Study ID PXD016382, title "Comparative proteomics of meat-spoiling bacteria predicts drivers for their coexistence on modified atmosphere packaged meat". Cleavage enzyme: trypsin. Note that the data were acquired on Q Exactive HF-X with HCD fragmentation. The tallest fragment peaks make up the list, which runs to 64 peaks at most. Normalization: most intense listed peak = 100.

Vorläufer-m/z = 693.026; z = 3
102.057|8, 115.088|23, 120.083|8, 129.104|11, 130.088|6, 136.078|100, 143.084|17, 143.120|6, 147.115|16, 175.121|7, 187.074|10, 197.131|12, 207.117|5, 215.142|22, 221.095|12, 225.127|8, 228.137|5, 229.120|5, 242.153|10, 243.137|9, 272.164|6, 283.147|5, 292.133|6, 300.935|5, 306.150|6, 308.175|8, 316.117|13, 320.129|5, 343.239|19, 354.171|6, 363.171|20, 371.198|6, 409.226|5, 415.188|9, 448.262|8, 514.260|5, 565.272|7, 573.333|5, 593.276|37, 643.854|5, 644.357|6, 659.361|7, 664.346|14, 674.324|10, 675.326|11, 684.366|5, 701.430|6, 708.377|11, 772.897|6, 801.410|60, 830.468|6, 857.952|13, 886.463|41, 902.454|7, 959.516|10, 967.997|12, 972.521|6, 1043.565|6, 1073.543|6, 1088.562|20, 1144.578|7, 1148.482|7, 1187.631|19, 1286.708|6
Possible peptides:
1) AAYGIGEEVVEEEKTEPVK (confidence 0.99)
Chemical formula: C91H145N21O34
Monoisotopic mass: 2076.0263 Da
Intensity explained: 66%
Backbone bonds with an ion: 15 of 18
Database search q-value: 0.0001
Source protein: Protein RecA (recA, A0AAW9K4X1)
Position in protein: 324-342
Organism: Carnobacterium maltaromaticum
Measured neutral mass: 2076.056 Da
Stretches of unproven order: T15-E16, P17-V18
Fragment matches:
- imm(E), 102.057
- a2, 115.088
- y1-18, 129.104
- y1-17, 130.088
- imm(Y), 136.078
- b2, 143.084
- y1, 147.115
- internal GE, 187.074
- internal PV, 197.131
- internal YG, 221.095
- internal GIG, 228.137
- internal EV, 229.120
- internal AYG, 292.133
- b3, 306.150
- internal GEE, 316.117
- y3, 343.239
- b4, 363.171
- internal GEEV, 415.188
- y5, 573.333
- y11(2+), 643.854
- y11(2+)+i, 644.357
- y6, 701.430
- y12(2+), 708.377
- y13(2+), 772.897
- y14(2+), 801.410
- y7, 830.468
- y15(2+), 857.952
- y16(2+), 886.463
- y8, 959.516
- y17(2+), 967.997
- y9, 1088.562
- y10, 1187.631
- y11, 1286.708